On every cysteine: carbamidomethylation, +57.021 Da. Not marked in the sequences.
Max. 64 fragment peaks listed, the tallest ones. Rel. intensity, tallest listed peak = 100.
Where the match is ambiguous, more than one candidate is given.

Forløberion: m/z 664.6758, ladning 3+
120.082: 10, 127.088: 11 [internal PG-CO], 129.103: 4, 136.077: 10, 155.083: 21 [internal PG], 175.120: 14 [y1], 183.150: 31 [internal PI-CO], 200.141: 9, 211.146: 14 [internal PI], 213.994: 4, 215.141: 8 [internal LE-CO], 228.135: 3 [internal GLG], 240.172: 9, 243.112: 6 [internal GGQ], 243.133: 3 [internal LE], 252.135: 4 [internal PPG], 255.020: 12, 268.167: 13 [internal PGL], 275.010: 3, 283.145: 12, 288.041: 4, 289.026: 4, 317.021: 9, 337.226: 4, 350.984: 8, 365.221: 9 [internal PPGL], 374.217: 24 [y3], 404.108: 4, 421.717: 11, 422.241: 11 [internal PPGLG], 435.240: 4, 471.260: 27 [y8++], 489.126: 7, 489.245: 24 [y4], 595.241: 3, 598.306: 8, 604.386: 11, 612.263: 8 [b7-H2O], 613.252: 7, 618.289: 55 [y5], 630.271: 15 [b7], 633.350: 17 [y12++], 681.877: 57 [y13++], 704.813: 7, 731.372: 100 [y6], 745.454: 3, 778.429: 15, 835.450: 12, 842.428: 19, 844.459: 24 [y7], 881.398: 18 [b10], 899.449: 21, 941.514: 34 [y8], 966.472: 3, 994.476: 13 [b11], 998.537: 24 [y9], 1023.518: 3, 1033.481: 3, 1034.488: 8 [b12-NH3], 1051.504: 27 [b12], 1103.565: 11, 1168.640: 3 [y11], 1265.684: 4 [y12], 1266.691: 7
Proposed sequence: GMGGQQAPPGLGPILEDQAR
Confidence: 99%
Runners-up: nothing close
Elemental formula: C84H138N26O28S; Monoisotopic mass: 1990.9895 Da; Matched intensity: 70%; Bond coverage: 12 of 19; Species: Homo sapiens; Residues whose order the peaks leave open: G1-A7, Q18-A19

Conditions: Sample origin: Homo sapiens. Digest: trypsin. The data were collected using HCD fragmentation.